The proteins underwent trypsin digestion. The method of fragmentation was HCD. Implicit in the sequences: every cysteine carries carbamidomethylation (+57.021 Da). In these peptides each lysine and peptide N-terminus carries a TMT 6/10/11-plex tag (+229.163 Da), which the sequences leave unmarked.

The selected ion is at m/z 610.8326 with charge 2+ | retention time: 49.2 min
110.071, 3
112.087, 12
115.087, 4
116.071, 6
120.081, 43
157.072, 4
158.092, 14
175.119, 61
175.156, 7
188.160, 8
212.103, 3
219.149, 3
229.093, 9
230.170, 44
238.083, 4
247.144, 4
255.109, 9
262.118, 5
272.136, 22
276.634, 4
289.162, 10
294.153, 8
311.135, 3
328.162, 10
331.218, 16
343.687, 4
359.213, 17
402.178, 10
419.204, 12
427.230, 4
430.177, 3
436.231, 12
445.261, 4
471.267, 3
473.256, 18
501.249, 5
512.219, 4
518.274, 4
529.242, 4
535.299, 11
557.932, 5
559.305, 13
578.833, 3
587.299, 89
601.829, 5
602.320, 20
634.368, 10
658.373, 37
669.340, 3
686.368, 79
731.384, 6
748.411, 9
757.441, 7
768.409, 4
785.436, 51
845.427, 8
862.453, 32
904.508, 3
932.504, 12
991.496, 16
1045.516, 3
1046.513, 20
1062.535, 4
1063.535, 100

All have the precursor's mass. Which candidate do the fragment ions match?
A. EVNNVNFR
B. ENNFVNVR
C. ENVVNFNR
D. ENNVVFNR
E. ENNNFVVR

(D)
Matched b and y ions by option: 7 for A, 7 for B, 9 for C, 13 for D and 7 for E.

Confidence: 0.99
Peak identities:
175.119  y(1)
289.162  y(2)
436.231  y(3)
535.299  y(4)
634.368  y(5)
748.411  y(6)
862.453  y(7)
359.213  b(1)
473.256  b(2)
587.299  b(3)
686.368  b(4)
785.436  b(5)
932.504  b(6)
158.092  y(1)-17
272.136  y(2)-17
419.204  y(3)-17
518.274  y(4)-17
731.384  y(6)-17
845.427  y(7)-17
669.340  b(4)-17
768.409  b(5)-17
331.218  a(1)
445.261  a(2)
559.305  a(3)
658.373  a(4)
757.441  a(5)
904.508  a(6)
601.829  precursor-18^2
602.320  precursor-17^2
219.149  int(VF-28)
229.093  int(NN)
247.144  int(VF)
262.118  int(FN)
328.162  int(NNV)
427.230  int(NNVV)
112.087  immonium R-17
120.081  immonium F
230.170  intact tag